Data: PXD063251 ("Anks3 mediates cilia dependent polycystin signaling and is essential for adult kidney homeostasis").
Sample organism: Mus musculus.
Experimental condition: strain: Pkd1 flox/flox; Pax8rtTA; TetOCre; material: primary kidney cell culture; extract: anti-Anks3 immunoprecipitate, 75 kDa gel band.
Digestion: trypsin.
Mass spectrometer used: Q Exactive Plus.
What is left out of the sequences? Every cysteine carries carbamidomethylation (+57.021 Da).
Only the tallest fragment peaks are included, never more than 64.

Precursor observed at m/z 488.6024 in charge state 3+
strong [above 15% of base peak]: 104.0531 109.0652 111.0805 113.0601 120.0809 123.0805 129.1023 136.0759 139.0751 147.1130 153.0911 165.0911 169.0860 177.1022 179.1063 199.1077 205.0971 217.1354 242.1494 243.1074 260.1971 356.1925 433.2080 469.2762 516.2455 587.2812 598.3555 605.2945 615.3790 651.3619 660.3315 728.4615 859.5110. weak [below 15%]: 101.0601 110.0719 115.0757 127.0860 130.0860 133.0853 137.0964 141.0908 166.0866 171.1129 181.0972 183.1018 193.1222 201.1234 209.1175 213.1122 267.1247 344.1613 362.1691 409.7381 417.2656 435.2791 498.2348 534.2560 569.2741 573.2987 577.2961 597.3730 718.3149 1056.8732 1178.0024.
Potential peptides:
1) PTYATAMLQNLLK (confidence 0.99)
Modified residues: none
Chemical formula: C66H110N16O19S
Calculated monoisotopic mass: 1462.7854 Da
Precursor error: -0.0 ppm
Share of listed intensity explained: 50%
Bonds covered: 9 of 12
Protein: Unconventional myosin-VI (Myo6, Q64331)
Location: 1250-1262
Stretches of unproven order: P1-T2, Q9-L11
Peaks accounted for: imm M 104.05, y6 728.46, int. LQN 356.19, y5-17 598.36, b6-18 587.28, y5 615.38, imm Y 136.08, y1 147.11, b4 433.21, b6 605.29, y1-18 129.10, b5-18 516.25, b2 199.11, y7 859.51, y2 260.20, int. QN 243.11, int. LQNL 469.28, int. LQ 242.15, y1-17 130.09, b2-18 181.10, a2 171.11, b5 534.26, b3-18 344.16, b7-18 718.31, b3 362.17, a6 577.30